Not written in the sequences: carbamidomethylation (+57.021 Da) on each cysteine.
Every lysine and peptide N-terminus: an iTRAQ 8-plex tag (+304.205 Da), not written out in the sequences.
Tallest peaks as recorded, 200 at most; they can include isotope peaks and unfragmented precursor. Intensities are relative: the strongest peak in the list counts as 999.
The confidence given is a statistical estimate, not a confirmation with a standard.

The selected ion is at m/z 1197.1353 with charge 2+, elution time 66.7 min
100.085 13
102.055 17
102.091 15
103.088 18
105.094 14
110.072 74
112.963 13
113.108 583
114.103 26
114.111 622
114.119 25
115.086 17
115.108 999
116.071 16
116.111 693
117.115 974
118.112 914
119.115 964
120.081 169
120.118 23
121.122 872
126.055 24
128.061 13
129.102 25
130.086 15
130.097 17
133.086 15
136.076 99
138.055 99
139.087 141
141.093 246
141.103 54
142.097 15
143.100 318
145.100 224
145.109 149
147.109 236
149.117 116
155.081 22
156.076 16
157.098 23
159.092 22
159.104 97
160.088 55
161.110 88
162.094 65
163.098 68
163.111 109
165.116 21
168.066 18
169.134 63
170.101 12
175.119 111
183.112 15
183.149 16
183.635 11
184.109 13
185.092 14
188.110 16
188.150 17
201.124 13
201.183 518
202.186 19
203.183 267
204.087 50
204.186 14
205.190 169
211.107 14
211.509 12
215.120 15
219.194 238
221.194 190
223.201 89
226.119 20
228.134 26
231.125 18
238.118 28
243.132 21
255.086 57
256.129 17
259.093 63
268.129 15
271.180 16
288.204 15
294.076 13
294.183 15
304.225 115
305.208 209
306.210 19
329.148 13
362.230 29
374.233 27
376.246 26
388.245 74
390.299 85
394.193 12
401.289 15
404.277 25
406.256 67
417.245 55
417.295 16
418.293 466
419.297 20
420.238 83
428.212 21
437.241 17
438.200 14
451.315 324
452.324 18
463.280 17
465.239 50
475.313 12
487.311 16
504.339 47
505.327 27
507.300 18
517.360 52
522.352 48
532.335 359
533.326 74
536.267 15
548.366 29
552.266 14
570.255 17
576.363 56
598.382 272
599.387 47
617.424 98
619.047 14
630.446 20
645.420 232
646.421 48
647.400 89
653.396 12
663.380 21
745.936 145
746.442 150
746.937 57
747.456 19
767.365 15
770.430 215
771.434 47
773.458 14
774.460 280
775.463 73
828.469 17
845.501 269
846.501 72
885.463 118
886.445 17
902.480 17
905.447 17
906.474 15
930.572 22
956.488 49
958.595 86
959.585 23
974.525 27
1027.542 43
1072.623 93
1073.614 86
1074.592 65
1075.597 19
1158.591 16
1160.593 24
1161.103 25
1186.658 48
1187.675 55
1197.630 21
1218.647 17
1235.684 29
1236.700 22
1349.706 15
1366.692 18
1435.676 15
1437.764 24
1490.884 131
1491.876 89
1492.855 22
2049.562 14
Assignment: LNLEAINYMAADGDFK - 99%
Mods: only the fixed ones
Chemical formula: C93[13C]14H169N25[15N]2O32S
Bond coverage: 13 of 15
Organism: Homo sapiens
Observed mass: 2392.256 Da
Order not fixed by the main ion series: M9-A10, G13-D14
Fragment matches: {"451.315": "y1", "598.382": "y2", "770.430": "y4", "885.463": "y5", "956.488": "y6", "1435.676": "y10", "418.293": "b1", "532.335": "b2", "645.420": "b3", "774.460": "b4", "845.501": "b5", "1072.623": "b7", "1235.684": "b8", "1437.764": "b10", "828.469": "b5-NH3", "1218.647": "b8-NH3", "1349.706": "b9-NH3", "390.299": "a1", "504.339": "a2", "617.424": "a3", "428.212": "NLEA internal", "102.055": "immonium E", "136.076": "immonium Y", "305.208": "whole tag", "113.108": "reporter", "114.103": "reporter", "114.111": "reporter", "114.119": "reporter", "115.108": "reporter", "116.111": "reporter", "117.115": "reporter", "118.112": "reporter", "119.115": "reporter", "120.118": "reporter", "121.122": "reporter", "306.210": "whole tag isotope", "419.297": "b1 isotope", "599.387": "y2 isotope", "646.421": "b3 isotope", "771.434": "y4 isotope", "775.463": "b4 isotope", "846.501": "b5 isotope"}

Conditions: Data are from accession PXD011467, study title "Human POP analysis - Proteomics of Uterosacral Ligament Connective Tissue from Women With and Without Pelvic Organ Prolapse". Sample: Homo sapiens. Sample details: material: uterosacral ligament connective tissue. Digested with trypsin. MS instrument: Q Exactive.